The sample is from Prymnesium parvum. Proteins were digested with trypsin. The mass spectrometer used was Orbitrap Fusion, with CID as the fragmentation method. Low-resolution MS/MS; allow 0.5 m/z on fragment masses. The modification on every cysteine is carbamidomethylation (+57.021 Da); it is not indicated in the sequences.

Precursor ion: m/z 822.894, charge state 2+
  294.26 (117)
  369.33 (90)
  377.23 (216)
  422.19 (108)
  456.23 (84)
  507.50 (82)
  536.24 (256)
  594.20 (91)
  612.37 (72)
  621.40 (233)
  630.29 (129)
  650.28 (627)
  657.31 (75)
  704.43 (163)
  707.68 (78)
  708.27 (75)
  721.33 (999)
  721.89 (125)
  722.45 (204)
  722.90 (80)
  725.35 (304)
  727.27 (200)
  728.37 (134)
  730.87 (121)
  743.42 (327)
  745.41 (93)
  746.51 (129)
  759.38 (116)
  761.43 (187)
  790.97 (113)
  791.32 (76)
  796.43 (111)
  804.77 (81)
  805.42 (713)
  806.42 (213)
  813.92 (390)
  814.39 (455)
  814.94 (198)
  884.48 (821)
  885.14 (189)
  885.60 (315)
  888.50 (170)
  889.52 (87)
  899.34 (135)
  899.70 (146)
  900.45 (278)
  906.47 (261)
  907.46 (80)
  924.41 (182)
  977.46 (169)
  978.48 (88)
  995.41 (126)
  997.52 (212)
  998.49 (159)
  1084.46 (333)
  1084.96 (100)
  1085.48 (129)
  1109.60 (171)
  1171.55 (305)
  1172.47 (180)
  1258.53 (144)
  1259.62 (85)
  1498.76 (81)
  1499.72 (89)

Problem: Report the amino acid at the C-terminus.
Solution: Lysine (K).

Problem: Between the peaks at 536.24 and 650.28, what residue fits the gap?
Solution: Subtraction gives 114.04, which matches the residue mass of asparagine (N) (114.04).

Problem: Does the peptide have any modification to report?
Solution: Yes: oxidation on M14.

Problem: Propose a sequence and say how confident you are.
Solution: LATTSSSLYANNQM(+15.99)K
Certainty: 0.99
Could also be: -

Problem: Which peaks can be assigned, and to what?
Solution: y2 at 294.26; y3 at 422.19; y4 at 536.24; y5 at 650.28; y6 at 721.33; y7 at 884.48; y8 at 997.52; y9 at 1084.46; y10 at 1171.55; y11 at 1258.53; y13++ at 730.87; b8 at 761.43; b9 at 924.41; b10 at 995.41; b11 at 1109.60; b14 at 1498.76; b5-H2O at 456.23; b7-H2O at 630.29; b8-H2O at 743.42; b9-H2O at 906.47; b10-H2O at 977.46; p-H2O++ at 813.92; b10-H2O isotope at 978.48; y8 isotope at 998.49; y10 isotope at 1172.47; y11 isotope at 1259.62; b14 isotope at 1499.72

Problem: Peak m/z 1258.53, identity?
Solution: mz=1258.53; ion=y11; description=the last 11 residues (SSSLYANNQMK), charge 1+